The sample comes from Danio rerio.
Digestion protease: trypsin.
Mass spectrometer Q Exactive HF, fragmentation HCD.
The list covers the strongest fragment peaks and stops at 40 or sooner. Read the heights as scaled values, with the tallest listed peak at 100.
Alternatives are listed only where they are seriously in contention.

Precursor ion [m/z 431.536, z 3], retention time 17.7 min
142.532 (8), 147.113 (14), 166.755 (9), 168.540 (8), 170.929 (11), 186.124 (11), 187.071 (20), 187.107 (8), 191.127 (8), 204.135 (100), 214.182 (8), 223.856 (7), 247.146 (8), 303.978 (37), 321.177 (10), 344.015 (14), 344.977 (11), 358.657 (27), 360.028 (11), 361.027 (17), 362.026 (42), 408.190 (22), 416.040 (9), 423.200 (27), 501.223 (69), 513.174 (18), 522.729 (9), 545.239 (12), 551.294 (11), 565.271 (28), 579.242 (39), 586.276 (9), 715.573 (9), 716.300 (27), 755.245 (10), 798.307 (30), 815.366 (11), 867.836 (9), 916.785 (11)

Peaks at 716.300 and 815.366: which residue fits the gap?
gap=99.066; residue=valine (V); residue mass=99.068

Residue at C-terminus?
Lysine [K].

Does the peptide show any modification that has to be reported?
Modifications to report: none.

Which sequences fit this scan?
YKGEVHMEDGK (confidence 99%)

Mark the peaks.
y(1) = 147.113, y(2)-H2O = 186.124, int GE = 187.071, y(2)-NH3 = 187.107, y(2) = 204.135, y(6)²⁺ = 358.657, y(7)²⁺ = 408.190, b(7)²⁺ = 423.200, y(9)²⁺ = 501.223, int HMED = 513.174, b(9)²⁺ = 545.239, y(10)²⁺ = 565.271, y(5) = 579.242, y(6) = 716.300, y(7) = 815.366

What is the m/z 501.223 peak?
m/z 501.223 is due to y(9)²⁺, that is, the last 9 residues (GEVHMEDGK), charge 2+.